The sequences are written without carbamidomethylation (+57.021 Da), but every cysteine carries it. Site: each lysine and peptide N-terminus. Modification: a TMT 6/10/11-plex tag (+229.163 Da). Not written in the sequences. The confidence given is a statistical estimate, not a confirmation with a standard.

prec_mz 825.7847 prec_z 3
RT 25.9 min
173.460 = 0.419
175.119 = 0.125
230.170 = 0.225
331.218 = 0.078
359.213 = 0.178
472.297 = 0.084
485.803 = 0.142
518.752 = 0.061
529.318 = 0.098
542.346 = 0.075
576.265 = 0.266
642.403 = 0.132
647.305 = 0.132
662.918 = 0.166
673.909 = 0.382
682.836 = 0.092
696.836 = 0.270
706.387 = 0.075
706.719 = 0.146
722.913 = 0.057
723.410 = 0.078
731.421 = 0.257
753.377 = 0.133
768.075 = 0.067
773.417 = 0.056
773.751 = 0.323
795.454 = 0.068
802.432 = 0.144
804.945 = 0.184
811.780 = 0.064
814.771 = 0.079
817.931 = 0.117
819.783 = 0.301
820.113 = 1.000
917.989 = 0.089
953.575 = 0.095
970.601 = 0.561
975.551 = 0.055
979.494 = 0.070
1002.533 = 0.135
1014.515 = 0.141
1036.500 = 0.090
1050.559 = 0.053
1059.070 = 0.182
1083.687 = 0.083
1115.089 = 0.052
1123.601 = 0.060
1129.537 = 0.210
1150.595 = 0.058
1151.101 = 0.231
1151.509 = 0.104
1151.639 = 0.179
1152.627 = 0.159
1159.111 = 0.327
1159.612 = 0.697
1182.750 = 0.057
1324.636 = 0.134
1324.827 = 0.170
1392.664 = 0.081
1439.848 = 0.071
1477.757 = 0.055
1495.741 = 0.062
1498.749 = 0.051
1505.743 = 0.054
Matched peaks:
y1	175.119
whole tag	230.170
a1	331.218
b1	359.213
b2	472.297
y6²⁺	485.803
b3	529.318
y7²⁺	542.346
b4	642.403
y10²⁺	662.918
y17³⁺	706.387
y17³⁺+i	706.719
b5	802.432
parent-H2O³⁺	819.783
parent-NH3³⁺	820.113
y6-NH3	953.575
y6	970.601
y16²⁺	1002.533
b7	1036.500
y17-NH3²⁺	1050.559
y17²⁺	1059.070
y7	1083.687
y8	1182.750
y10	1324.827
b11	1392.664
y11	1439.848
a12	1477.757
b12	1505.743
Leading candidate: ELGICPDDAAVIPIKNNR plus a sodium ion in place of a proton (+21.982 Da), site not determined (90%)
Protein: Prolactin-inducible protein (PIP, P12273)
Position in protein: 119-136
Neutral mass: 2474.332 Da

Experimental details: Sampled organism(s): Homo sapiens. Conditions of this sample: material: sperm from semen; clinical group: normal. Digestion of the proteins employed trypsin. Fragmentation by HCD; spectra measured on Orbitrap Fusion.